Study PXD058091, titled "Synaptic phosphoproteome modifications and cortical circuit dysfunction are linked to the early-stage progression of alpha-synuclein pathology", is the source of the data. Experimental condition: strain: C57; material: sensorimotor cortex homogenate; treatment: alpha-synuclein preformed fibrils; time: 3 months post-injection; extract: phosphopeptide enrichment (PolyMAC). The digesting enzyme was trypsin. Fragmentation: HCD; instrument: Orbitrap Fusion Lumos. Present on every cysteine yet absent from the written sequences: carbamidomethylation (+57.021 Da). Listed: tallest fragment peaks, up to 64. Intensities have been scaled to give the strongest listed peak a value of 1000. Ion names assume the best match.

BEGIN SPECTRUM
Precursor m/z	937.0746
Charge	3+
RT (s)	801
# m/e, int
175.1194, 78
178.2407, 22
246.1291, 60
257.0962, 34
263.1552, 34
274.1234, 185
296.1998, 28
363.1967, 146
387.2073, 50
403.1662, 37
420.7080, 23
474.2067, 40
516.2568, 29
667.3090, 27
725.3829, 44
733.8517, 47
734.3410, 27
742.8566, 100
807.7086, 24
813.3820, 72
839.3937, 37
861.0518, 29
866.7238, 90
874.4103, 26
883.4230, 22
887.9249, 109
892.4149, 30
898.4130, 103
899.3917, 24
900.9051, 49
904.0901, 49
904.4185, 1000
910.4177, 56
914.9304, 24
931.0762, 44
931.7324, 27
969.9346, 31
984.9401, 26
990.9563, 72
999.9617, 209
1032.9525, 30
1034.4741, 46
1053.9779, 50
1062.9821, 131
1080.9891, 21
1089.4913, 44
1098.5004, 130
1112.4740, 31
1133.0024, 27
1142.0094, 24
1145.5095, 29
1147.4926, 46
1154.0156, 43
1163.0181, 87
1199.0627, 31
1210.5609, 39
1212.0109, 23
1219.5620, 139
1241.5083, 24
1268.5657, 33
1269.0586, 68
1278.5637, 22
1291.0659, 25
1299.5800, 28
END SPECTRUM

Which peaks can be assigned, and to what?
175.1194 → y1
263.1552 → y4 2+
725.3829 → y6
363.1967 → y6 2+
420.7080 → y7 2+
742.8566 → y13 2+
900.9051 → y17 2+
999.9617 → y19 2+
1147.4926 → y22 2+
1212.0109 → y23 2+
1268.5657 → y24 2+
274.1234 → b2
387.2073 → b3
516.2568 → b4
733.8517 → y13-H2O 2+
734.3410 → y13-NH3 2+
990.9563 → y19-H2O 2+
1034.4741 → y20-H3PO4 2+
1062.9821 → y21-H3PO4 2+
1098.5004 → y22-H3PO4 2+
1163.0181 → y23-H3PO4 2+
1219.5620 → y24-H3PO4 2+
1299.5800 → y25-H3PO4 2+
1269.0586 → b25-H3PO4 2+
246.1291 → a2
904.4185 → p-H3PO4 3+
931.0762 → p-H2O 3+
403.1662 → int. CLE
474.2067 → int. CLEA

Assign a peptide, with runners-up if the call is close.
ICLEAGS[Phospho]PTGSGDQSSRGEDAEGHRR 0.95